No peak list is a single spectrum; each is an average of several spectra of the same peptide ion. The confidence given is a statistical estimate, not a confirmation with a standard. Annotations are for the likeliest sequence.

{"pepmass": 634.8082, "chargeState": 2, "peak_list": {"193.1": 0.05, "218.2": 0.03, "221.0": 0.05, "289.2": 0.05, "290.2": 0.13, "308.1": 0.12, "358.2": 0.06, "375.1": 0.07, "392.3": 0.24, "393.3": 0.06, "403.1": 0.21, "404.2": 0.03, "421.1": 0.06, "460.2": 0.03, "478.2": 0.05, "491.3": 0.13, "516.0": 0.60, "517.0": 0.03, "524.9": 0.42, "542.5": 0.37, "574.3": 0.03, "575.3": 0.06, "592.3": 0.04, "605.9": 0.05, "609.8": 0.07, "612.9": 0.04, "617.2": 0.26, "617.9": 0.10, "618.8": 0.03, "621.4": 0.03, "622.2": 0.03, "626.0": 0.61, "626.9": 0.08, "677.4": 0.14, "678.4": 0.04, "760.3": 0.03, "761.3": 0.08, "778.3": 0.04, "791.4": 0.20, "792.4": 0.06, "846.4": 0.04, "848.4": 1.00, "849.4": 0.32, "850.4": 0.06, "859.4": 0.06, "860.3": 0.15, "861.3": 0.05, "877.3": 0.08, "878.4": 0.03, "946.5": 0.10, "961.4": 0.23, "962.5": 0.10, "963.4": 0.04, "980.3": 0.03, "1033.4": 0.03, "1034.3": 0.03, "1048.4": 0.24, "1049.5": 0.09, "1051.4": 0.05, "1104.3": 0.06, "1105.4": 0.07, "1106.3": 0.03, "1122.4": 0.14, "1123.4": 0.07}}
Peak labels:
218.2 → y2
289.2 → y3
392.3 → y4
491.3 → y5
677.4 → y6
791.4 → y7
848.4 → y8
961.4 → y9
1048.4 → y10
524.9 → y10++
221.0 → b2
308.1 → b3
421.1 → b4
478.2 → b5
592.3 → b6
778.3 → b7
877.3 → b8
980.3 → b9
1051.4 → b10
1122.4 → b11
375.1 → y4-NH3
516.0 → y10-H2O++
290.2 → b3-H2O
403.1 → b4-H2O
460.2 → b5-H2O
574.3 → b6-H2O
575.3 → b6-NH3
760.3 → b7-H2O
761.3 → b7-NH3
859.4 → b8-H2O
860.3 → b8-NH3
1033.4 → b10-H2O
1034.3 → b10-NH3
1105.4 → b11-NH3
193.1 → a2
626.0 → p-H2O++
404.2 → b4-H2O M+1
678.4 → y6 M+1
792.4 → y7 M+1
849.4 → y8 M+1
861.3 → b8-NH3 M+1
878.4 → b8 M+1
1049.5 → y10 M+1
1106.3 → b11-NH3 M+1
1123.4 → b11 M+1
Top candidate: GYSLGNWVCAAK, probability 0.99
Modified residues: none
Chemical formula: C57H85N15O16S
Intensity explained: 80%
Bond coverage: 10 of 11
Species: Gallus gallus
Residues the ladder does not order: G1-Y2

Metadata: Source organism: Gallus gallus. The technique used to fragment the peptides was CID. Fragment tolerance: 0.5 m/z.